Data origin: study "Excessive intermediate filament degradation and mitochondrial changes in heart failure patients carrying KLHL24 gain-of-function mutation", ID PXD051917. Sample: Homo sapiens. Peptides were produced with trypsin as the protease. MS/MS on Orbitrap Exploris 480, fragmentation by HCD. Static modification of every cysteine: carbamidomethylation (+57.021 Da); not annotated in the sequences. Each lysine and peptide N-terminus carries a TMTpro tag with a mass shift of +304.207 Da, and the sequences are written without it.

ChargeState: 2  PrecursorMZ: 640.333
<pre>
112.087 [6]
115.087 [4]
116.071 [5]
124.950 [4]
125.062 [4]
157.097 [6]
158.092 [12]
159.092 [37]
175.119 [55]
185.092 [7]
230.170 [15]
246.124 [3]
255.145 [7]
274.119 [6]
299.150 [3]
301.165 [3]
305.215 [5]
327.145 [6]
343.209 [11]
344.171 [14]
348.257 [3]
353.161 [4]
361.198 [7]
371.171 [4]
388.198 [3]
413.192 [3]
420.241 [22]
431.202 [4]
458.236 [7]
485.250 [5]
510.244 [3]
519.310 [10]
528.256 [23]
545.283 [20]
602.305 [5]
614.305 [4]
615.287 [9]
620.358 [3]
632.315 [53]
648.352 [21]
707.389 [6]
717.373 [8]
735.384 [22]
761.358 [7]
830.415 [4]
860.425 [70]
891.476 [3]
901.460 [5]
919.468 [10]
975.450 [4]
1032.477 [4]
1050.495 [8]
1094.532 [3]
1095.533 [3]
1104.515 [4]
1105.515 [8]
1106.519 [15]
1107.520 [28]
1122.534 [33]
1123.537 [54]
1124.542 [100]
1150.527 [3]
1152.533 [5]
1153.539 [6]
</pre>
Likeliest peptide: DVESPSWR
How sure: firm
Could also be: none
Chemical formula: C50[13C]7H87N13[15N]2O18
Monoisotopic mass: 1278.6529 Da
Matched intensity: 56%
Bonds covered: 6 of 7
Protein match: Unconventional myosin-Ic (MYO1C, O00159)
Protein positions: 405-412
Species: Homo sapiens
Measured neutral mass: 1278.651 Da
Order not shown by the fragments: P5-S6
Ion assignments:
mz,ion
112.087,imm. R-17
157.097,SP-28 internal
158.092,y1-17
159.092,imm. W
175.119,y1
185.092,SP internal
246.124,SW-28 internal
274.119,SW internal
305.215,tag ion
344.171,y2-17
353.161,PSW-18 internal
361.198,y2
371.171,PSW internal
420.241,b1
431.202,y3-17
519.310,b2
528.256,y4-17
545.283,y4
614.305,y5-18
615.287,y5-17
620.358,a3
632.315,y5
648.352,b3
707.389,a4
717.373,b4-18
735.384,b4
761.358,y6
860.425,y7
891.476,a6
901.460,b6-18
919.468,b6